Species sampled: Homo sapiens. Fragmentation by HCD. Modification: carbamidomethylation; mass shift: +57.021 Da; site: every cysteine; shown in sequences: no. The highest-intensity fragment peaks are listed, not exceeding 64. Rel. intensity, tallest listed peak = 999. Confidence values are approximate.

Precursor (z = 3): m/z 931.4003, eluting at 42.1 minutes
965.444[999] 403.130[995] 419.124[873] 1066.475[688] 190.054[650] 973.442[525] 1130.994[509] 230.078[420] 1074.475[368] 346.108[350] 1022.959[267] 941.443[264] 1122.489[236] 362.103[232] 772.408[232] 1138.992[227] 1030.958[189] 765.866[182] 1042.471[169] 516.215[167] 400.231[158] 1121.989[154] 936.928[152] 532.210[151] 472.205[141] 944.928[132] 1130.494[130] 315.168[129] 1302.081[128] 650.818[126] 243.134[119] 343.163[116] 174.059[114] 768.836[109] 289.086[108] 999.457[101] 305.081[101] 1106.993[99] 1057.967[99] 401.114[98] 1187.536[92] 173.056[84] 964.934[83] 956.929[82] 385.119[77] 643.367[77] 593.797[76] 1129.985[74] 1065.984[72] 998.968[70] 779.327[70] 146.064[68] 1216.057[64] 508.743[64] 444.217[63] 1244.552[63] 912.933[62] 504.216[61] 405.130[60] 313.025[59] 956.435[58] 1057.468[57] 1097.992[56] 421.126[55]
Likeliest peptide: [+42.0106]-M[+15.9949]DGGLESDGPNMTENGLEDESRPQR
How sure: very strong
Mods: acetylation on the N-terminus and oxidation on M1 | Chemical formula: C109H174N34O48S2 | Calculated monoisotopic mass: 2791.1661 Da | Mass error: +4.6 ppm | Measured neutral mass: 2791.179 Da
Fragment ions:
965.444[999] [y17^2] 403.130[995] [none] 419.124[873] [b4] 1066.475[688] [y19^2] 190.054[650] [b1] 973.442[525] [none] 1130.994[509] [y20^2] 230.078[420] [int. DGG] 1074.475[368] [none] 346.108[350] [none] 1022.959[267] [y18^2] 941.443[264] [none] 1122.489[236] [y20-NH3^2] 362.103[232] [b3] 772.408[232] [y6] 1138.992[227] [none] 1030.958[189] [none] 765.866[182] [y13^2] 1042.471[169] [none] 516.215[167] [none] 400.231[158] [y3] 1121.989[154] [y20-H2O^2] 936.928[152] [y16^2] 532.210[151] [b5] 472.205[141] [none] 944.928[132] [none] 1130.494[130] [none] 315.168[129] [none] 1302.081[128] [y24^2] 650.818[126] [y11^2] 243.134[119] [int. LE] 343.163[116] [int. DGGL] 174.059[114] [none] 768.836[109] [none] 289.086[108] [none] 999.457[101] [y8-NH3] 305.081[101] [b2] 1106.993[99] [none] 1057.967[99] [y19-NH3^2] 401.114[98] [b4-H2O] 1187.536[92] [y21^2] 173.056[84] [int. DG] 964.934[83] [none] 956.929[82] [y17-NH3^2] 385.119[77] [none] 643.367[77] [y5] 593.797[76] [y10^2] 1129.985[74] [none] 1065.984[72] [none] 998.968[70] [none] 779.327[70] [none] 146.064[68] [none] 1216.057[64] [y22^2] 508.743[64] [y8^2] 444.217[63] [y7^2] 1244.552[63] [y23^2] 912.933[62] [none] 504.216[61] [a5] 405.130[60] [none] 313.025[59] [none] 956.435[58] [y17-H2O^2] 1057.468[57] [y19-H2O^2] 1097.992[56] [none] 421.126[55] [none]